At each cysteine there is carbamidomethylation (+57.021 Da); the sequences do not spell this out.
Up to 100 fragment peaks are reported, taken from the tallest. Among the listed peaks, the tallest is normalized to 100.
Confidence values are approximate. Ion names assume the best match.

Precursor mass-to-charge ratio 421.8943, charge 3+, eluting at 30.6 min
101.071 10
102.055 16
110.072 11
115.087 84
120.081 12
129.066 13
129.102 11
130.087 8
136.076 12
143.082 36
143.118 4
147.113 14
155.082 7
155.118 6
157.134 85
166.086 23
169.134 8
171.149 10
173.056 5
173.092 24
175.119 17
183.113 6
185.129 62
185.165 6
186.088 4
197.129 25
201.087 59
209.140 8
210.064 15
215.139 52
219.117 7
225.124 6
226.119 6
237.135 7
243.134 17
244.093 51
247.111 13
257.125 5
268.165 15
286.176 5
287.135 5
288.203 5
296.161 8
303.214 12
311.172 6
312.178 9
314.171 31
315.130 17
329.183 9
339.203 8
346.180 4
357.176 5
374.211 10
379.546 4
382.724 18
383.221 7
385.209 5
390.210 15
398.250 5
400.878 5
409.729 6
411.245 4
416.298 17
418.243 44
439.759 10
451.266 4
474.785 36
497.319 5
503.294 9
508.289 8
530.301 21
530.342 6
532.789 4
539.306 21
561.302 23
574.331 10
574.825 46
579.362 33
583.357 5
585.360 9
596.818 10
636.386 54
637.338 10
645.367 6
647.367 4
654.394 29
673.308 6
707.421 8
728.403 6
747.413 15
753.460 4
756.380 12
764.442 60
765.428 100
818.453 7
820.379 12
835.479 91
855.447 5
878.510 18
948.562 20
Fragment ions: y6 at 765.43; a2 at 115.09; y5 at 636.39; int(AGD) at 244.09; b2 at 143.08; y4 at 579.36; int(AIE) at 314.17; y10++ at 561.30; y7 at 878.51; y3 at 416.30; b4 at 315.13; immonium E at 102.06; y6-H2O at 747.41; y1 at 147.11; y2 at 303.21; immonium Y at 136.08; y1-H2O at 129.10; y7++ at 439.76; y11++ at 596.82; y6-H2O++ at 374.21; y1-NH3 at 130.09; int(AIE-H2O) at 296.16; int(GDAI) at 357.18; a4 at 287.14; y9++ at 532.79
Assignment: AAGDAIEGYIRK
P(correct): 99%
Theoretical neutral mass: 1262.6619 Da | Error: -0.7 ppm | Matched intensity: 34% | Bonds covered: 11 of 11 | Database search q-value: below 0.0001 | Precursor neutral mass: 1262.661 Da | Stretches of unproven order: none

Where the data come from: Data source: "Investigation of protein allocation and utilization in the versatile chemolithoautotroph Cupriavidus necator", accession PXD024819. The sample material stems from Cupriavidus necator H16. Experimental condition: strain: H16 (DSM 428); genome: GCA_000009285.2; material: whole cells; setting: chemostat steady state; medium: minimal medium, ammonium limitation (fructose carbon source); dilution rate: 0.25 per hour. Enzyme used for proteolysis: trypsin. MS/MS on Q Exactive HF, fragmentation by HCD.